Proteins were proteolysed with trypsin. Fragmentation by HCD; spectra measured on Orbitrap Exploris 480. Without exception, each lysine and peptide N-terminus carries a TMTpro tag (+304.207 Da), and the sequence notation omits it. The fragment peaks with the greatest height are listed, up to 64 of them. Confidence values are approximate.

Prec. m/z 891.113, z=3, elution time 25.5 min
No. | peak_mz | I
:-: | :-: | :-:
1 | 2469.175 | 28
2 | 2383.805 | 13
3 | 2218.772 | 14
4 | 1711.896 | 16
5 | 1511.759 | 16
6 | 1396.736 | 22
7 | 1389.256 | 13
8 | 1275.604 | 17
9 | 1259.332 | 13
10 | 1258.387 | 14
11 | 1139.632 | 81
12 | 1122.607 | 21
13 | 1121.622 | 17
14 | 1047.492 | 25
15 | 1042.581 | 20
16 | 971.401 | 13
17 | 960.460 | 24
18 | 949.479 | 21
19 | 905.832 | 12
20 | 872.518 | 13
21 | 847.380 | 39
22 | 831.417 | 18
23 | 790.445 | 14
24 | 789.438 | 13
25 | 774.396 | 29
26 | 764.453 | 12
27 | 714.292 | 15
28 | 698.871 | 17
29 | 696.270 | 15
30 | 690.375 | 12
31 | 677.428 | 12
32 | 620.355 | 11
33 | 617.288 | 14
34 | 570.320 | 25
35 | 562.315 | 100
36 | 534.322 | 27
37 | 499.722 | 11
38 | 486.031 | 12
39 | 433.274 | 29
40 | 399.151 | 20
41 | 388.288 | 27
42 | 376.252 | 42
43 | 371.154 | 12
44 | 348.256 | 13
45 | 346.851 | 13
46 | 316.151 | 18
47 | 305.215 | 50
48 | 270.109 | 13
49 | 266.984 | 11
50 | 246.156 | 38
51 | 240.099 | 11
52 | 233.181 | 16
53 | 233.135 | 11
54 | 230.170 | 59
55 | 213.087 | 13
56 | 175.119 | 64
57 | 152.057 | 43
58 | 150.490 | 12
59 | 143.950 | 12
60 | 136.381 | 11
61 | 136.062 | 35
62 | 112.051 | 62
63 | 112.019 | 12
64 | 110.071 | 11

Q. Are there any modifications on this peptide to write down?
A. No, there is none to report.

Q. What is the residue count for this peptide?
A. The peptide has 20 residues.

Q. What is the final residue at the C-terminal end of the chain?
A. R, that is, arginine.

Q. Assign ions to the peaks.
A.
175.119: y(1)+
1042.581: y(7)+
1139.632: y(8)+
570.320: y(8)++
1396.736: y(10)+
698.871: y(10)++
1511.759: y(11)+
949.479: y(15)++
376.252: b(1)+
433.274: b(2)+
562.315: b(3)+
774.396: b(5)+
831.417: b(6)+
960.460: b(7)+
1047.492: b(8)+
1275.604: b(10)+
677.428: y(3)-NH3+
764.453: y(4)-NH3+
1121.622: y(8)-H2O+
1122.607: y(8)-NH3+
348.256: a(1)+
534.322: a(3)+
213.087: int. PD
270.109: int. PDG
316.151: int. SLD
399.151: int. GEPD
305.215: cleaved tag

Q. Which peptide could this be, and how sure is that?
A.
  AGEPDGESLDEQPSSSSSKR 99%

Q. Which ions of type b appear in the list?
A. b1, b2, b3, b5, b6, b7, b8 and b10.